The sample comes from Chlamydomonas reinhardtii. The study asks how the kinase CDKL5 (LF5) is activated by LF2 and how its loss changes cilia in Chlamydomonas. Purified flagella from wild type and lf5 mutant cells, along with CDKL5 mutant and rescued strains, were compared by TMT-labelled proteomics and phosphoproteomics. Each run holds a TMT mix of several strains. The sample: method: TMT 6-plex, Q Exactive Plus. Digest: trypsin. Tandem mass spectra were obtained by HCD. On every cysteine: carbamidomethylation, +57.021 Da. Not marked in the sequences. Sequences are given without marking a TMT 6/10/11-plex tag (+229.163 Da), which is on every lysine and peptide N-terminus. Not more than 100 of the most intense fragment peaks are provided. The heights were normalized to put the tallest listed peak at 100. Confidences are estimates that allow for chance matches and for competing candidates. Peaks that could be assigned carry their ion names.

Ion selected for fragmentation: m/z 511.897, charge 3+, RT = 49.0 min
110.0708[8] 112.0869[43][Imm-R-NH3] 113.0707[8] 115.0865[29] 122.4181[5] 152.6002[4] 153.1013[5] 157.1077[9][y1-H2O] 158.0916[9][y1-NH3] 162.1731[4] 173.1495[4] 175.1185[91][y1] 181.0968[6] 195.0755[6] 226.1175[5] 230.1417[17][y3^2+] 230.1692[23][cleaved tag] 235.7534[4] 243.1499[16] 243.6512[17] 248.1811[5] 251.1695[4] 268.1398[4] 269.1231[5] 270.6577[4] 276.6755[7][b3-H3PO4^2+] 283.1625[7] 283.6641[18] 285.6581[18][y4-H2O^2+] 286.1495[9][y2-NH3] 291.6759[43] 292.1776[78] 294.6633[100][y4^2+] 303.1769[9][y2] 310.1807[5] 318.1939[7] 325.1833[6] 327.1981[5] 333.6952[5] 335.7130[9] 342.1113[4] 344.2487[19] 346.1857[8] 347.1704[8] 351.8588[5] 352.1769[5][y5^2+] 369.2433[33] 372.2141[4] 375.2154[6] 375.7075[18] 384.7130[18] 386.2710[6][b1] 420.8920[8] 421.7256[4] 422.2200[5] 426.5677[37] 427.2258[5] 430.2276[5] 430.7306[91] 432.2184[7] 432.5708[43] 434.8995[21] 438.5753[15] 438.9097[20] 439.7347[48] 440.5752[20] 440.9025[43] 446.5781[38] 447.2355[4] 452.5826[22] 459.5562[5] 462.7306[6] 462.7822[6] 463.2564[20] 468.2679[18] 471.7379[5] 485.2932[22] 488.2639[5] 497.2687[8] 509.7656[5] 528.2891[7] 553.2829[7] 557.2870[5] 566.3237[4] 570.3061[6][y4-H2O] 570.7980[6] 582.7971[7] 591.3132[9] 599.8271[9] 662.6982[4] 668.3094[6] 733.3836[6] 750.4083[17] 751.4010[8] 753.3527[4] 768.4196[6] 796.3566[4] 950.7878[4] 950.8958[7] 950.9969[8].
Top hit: RPS[Phospho]T[Phospho]DERQR
Est. probability: 0.99
Modifications: phosphorylation on S3 and phosphorylation on T4
Elemental formula: C52[13C]4H99N20[15N]O25P2
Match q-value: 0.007
Protein match: Uncharacterized protein (CHLRE_13g562250v5, A0A2K3CZ11)
Protein's organism: Chlamydomonas reinhardtii
Neutral mass: 1532.669 Da